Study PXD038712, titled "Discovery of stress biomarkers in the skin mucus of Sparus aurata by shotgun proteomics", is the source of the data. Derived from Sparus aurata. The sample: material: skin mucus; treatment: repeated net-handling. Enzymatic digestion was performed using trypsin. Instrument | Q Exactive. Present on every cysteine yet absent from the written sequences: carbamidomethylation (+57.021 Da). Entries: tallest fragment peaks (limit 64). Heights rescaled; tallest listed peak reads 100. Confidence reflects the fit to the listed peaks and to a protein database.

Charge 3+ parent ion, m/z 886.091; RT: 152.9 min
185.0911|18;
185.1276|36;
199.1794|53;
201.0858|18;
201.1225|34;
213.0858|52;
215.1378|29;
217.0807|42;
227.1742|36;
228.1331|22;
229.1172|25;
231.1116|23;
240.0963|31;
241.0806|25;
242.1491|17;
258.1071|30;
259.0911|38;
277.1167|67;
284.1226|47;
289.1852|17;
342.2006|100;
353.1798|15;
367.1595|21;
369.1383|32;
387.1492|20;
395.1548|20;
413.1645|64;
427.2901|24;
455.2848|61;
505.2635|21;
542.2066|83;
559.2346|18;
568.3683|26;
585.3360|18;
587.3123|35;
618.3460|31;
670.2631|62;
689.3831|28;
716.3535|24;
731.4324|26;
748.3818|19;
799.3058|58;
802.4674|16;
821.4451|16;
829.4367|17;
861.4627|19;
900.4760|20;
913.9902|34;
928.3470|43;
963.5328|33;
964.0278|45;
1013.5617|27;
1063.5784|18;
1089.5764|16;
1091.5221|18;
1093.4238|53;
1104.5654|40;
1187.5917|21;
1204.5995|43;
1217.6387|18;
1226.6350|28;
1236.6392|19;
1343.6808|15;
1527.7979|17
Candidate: IIDILYATDEGFVIPDAEEQEEF
Match confidence: strong, 90%
Mods: none
Formula: C121H178N24O43
Calculated mass: 2655.2480 Da
Share of listed intensity explained: 41%
Protein match: Microtubule-associated protein RP/EB family member 1 (MAPRE1, A0A671Z0T7)
Peak labels:
a2: 199.18
b2: 227.17
y2-H2O: 277.12
int. PDA: 284.12
b3: 342.20
int. EEQ-H2O: 369.14
int. EEQ: 387.15
int. PDAE: 413.16
a4: 427.29
b4: 455.28
int. DILY: 505.26
int. PDAEE: 542.21
b5: 568.37
int. PDAEEQ: 670.26
b6: 731.43
b7: 802.47
y9: 1093.42
b11: 1204.60
Probable second peptide in the scan: ALSEETVVSVLSTLHEVLGSSLDAAK (3+), giving b2 185.13, y3 289.19, y8 748.38, y9 861.46, y11 1089.58, y12 1226.64, y15 1527.80